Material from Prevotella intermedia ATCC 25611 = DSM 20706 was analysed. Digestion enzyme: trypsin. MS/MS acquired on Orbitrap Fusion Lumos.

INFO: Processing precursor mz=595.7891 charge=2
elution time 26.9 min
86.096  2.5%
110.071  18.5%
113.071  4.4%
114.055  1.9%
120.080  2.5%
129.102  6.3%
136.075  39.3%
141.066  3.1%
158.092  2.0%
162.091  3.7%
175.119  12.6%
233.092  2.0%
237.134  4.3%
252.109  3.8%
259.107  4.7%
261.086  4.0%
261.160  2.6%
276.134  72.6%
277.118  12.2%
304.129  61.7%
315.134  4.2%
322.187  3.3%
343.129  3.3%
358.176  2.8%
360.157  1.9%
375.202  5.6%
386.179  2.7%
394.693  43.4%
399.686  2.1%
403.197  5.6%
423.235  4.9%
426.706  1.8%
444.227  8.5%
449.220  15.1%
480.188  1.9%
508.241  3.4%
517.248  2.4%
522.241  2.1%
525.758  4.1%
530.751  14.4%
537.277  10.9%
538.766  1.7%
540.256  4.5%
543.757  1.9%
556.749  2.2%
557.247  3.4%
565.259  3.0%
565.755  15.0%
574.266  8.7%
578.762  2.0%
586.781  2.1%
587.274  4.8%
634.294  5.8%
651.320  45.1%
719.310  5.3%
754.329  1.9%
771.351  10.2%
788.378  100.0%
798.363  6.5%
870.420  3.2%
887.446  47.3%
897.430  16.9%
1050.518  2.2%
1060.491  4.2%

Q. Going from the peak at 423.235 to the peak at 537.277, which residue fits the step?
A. They sit 114.042 apart, and that matches asparagine (N) (residue mass 114.043).

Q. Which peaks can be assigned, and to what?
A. [(175.119, "y1 +R"), (322.187, "y2 +F"), (423.235, "y3 +T"), (537.277, "y4 +N"), (651.320, "y5 +N"), (788.378, "y6 +H"), (394.693, "y6²⁺"), (887.446, "y7 +V"), (444.227, "y7²⁺"), (1050.518, "y8 +Y"), (525.758, "y8²⁺"), (141.066, "b1 +[+26.0157]-N"), (304.129, "b2 +Y"), (403.197, "b3 +V"), (540.256, "b4 +H"), (158.092, "y1-NH3"), (634.294, "y5-NH3"), (771.351, "y6-NH3"), (386.179, "y6-NH3²⁺"), (870.420, "y7-NH3"), (517.248, "y8-NH3²⁺"), (522.241, "b4-H2O"), (113.071, "a1"), (276.134, "a2"), (375.202, "a3"), (586.781, "parent-H2O²⁺"), (587.274, "parent-NH3²⁺"), (237.134, "int VH"), (252.109, "int HN"), (110.071, "imm. H"), (120.080, "imm. F"), (136.075, "imm. Y")]

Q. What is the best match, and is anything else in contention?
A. [+26.0157]-NYVHNNTFR [0.90]

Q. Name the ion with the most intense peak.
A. The signal at m/z 788.378 is annotated y6: the last 6 residues (HNNTFR), charge 1+.

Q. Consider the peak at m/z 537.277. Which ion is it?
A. m/z 537.277 is due to y4, that is, the last 4 residues (NTFR), charge 1+.

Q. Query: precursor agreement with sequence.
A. Referenced to the computed m/z of 595.7887, the error is +0.7 ppm.